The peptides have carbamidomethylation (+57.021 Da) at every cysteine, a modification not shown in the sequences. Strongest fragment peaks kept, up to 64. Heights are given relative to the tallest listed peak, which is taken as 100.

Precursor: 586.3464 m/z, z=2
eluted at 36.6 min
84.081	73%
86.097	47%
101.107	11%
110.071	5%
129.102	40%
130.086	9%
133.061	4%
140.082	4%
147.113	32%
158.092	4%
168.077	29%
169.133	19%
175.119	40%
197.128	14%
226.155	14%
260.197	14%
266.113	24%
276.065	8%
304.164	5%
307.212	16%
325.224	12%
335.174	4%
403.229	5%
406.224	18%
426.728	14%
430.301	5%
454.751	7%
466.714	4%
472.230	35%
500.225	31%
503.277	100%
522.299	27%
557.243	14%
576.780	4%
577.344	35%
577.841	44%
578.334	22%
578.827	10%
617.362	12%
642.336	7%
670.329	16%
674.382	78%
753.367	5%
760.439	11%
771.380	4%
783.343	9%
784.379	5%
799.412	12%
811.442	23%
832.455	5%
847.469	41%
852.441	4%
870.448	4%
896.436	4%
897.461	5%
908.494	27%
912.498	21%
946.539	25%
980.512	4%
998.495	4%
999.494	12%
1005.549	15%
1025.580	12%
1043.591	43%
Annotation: 84.081 -> imm. K-NH3; 86.097 -> imm. L/I; 101.107 -> a1; 129.102 -> y1-H2O; 130.086 -> y1-NH3; 147.113 -> y1; 226.155 -> b2; 260.197 -> y2; 307.212 -> b3-H2O; 325.224 -> b3; 430.301 -> y4; 522.299 -> y11 2+; 577.344 -> prec-H2O 2+; 577.841 -> prec-H2O 2+ iso1; 760.439 -> y8; 799.412 -> b9; 847.469 -> y9; 912.498 -> b10; 946.539 -> y10; 1025.580 -> b11; 1043.591 -> y11
Assignment: KPVSGAAMGLIK
Match probability: 0.99
Theoretical neutral mass: 1170.6795 Da | Error: -1.0 ppm | Bond coverage: 8 of 11 | Protein's organism: Synechocystis sp. | Neutral mass: 1170.678 Da | Stretches of unproven order: G5-M8

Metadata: Species sampled: Synechocystis sp. PCC 6803 substr. GT-S. Recorded for this sample: treatment: BS3 chemical cross-linking. The proteins were cleaved with trypsin. MS/MS acquired on Q Exactive HF.